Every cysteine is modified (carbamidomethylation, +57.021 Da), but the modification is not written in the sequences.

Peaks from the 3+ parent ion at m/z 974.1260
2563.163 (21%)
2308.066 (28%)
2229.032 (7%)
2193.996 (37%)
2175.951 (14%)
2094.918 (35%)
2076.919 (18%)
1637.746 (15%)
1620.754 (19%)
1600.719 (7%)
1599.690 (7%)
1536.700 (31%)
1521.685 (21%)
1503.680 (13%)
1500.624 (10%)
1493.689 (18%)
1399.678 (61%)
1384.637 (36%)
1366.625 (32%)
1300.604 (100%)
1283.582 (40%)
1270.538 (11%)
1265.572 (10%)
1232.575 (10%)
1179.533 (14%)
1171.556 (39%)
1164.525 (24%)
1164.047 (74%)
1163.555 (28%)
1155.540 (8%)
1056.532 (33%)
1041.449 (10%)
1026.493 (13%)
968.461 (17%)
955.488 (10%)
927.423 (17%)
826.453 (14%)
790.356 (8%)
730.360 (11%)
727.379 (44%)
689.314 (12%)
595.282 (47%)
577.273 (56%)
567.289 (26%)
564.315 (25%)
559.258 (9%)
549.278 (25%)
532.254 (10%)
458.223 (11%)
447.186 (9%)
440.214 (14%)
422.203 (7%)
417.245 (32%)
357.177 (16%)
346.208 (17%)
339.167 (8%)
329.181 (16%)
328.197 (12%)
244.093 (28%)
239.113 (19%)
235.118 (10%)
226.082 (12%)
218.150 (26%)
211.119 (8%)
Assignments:
  211.12 internal-TH-CO
  218.15 y2
  226.08 b2-H2O
  235.12 internal-HP
  239.11 internal-TH
  244.09 b2
  328.20 y3-H2O
  329.18 a3
  339.17 b3-H2O
  346.21 y3
  357.18 b3
  417.25 y4
  440.21 b4-H2O
  447.19 internal-PGYE
  458.22 b4
  564.32 y5
  567.29 a5
  577.27 b5-H2O
  595.28 b5
  689.31 internal-PGYELE
  727.38 y6
  826.45 y7
  955.49 y8
  968.46 p-NH3+++
  1041.45 b9
  1056.53 y9
  1163.56 y20++
  1171.56 y10
  1265.57 b11-H2O
  1283.58 b11
  1300.60 y11
  1366.63 b12-H2O
  1384.64 b12
  1399.68 y12
  1503.68 b13-H2O
  1521.69 b13
  1620.75 b14
  2076.92 b18-H2O
  2094.92 b18
  2175.95 b19-H2O
  2194.00 b19
  2229.03 y19
  2308.07 y20-H2O
Putative IDs:
- ENLTHPGYELETHVEDTEVYFAQAK 0.99
Modifications: none
Molecular formula: C130H190N32O45
Bonds covered: 19 of 24
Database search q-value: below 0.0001
Protein: Maf-like protein (SMACR_02861, A0A8S8ZX43)
Position in protein: 181-205
Protein's organism: Sordaria macrospora
Neutral mass: 2919.356 Da
Order not shown by the fragments: E1-N2, G7-E9, L10-E11, A24-K25

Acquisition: Sample species: Sordaria macrospora. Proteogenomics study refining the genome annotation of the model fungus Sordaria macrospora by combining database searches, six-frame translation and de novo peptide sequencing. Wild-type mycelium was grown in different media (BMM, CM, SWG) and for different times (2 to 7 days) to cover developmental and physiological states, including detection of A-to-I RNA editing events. Experimental condition: strain: R19027 (wild type); genotype: wild type; genome: PRJNA391581; material: mycelium; time: 7 days; medium: BMM liquid medium; method: trypsin digestion, pH 8. enzyme=trypsin.